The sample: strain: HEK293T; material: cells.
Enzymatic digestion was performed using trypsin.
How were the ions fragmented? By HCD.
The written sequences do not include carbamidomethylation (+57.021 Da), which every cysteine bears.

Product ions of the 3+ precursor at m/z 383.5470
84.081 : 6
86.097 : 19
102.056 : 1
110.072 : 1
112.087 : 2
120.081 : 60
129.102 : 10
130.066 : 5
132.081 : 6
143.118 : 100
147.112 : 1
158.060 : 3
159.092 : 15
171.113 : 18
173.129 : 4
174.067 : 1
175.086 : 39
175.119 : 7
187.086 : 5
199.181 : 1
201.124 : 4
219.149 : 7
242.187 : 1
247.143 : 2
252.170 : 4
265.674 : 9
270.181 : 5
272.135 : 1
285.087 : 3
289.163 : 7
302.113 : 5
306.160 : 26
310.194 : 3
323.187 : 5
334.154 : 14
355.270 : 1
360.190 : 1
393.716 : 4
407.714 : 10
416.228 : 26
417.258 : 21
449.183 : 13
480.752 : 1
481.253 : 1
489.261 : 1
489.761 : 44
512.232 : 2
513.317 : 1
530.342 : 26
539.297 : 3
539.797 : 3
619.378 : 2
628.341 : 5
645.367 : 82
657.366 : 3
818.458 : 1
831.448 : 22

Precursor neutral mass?
1147.619 Da, from (m/z − 1.00728) × 3.

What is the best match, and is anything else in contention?
AVFWDIKNR
Estimated confidence: secure, 99%

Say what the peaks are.
175.119 y1, 289.163 y2, 417.258 y3, 530.342 y4, 265.674 y4²⁺, 645.367 y5, 323.187 y5²⁺, 831.448 y6, 416.228 y6²⁺, 489.761 y7²⁺, 539.297 y8²⁺, 171.113 b2, 272.135 y2-NH3, 513.317 y4-NH3, 628.341 y5-NH3, 407.714 y6-NH3²⁺, 480.752 y7-H2O²⁺, 481.253 y7-NH3²⁺, 143.118 a2, 219.149 internal VF-CO, 242.187 internal IK, 247.143 internal VF, 302.113 internal WD, 306.160 internal FW-CO, 334.154 internal FW, 449.183 internal FWD, 84.081 immonium K-NH3, 86.097 immonium L/I, 112.087 immonium R-NH3, 120.081 immonium F, 159.092 immonium W, 539.797 y8²⁺+i

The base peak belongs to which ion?
Identity of m/z 143.118: a2 - the first 2 residues (AV), charge 1+, minus CO.